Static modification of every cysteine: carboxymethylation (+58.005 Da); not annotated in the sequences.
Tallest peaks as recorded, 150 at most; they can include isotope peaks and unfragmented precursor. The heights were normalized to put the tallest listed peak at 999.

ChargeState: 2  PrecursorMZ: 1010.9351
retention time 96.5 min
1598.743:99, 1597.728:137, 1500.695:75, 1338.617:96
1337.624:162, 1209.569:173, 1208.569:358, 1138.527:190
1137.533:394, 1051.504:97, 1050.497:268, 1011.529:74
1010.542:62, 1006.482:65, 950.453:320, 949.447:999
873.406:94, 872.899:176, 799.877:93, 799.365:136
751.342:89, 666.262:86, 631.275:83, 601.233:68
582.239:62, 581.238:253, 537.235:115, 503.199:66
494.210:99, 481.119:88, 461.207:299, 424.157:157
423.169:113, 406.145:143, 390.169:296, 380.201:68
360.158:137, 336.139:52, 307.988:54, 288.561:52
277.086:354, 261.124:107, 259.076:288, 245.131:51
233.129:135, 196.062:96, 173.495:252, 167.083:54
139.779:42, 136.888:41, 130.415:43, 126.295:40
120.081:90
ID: EM[+15.9949]FPYEASTPTGISASCR
ID confidence: near certain
Mods: oxidation on M2; Molecular formula: C85H129N21O32S2; Calculated monoisotopic mass: 2019.8554 Da; Bond coverage: 13 of 17; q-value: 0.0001; Protein match: Lamina-associated polypeptide 2, isoforms beta/gamma (TMPO, P42167); Protein positions: 347-364; Species: Homo sapiens; Order taken from the database: E1-M2, P10-T11, G12-I13, C17-R18
Interpreted peaks: Imm-F (120.081); internal PY-CO (233.129); internal FP (245.131); b2-H2O (259.076); internal PY (261.124); b2 (277.086); y2 (336.139); b3-CH4SO (360.158); internal PYE (390.169); b3-H2O (406.145); y3 (423.169); b3 (424.157); internal PYEA (461.207); y4 (494.210); b4-H2O (503.199); internal FPYE (537.235); y5 (581.238); y5 M+1 (582.239); b5-H2O (666.262); y7 (751.342); y15++ (799.365); y16++ (872.899); y16++ M+1 (873.406); y9 (949.447); y9 M+1 (950.453); y10 (1050.497); y10 M+1 (1051.504); y11 (1137.533); y11 M+1 (1138.527); y12 (1208.569); y12 M+1 (1209.569); y13 (1337.624); y13 M+1 (1338.617); y14 (1500.695); y15 (1597.728); y15 M+1 (1598.743)

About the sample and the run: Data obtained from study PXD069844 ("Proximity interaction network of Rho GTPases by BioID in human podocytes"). Sample origin: Homo sapiens. Sample details: material: immortalized podocytes, streptavidin pulldown; treatment: BioID bait Cdc42; genotype: wild type. Peptides were generated by digestion with trypsin. Spectra from Orbitrap Fusion.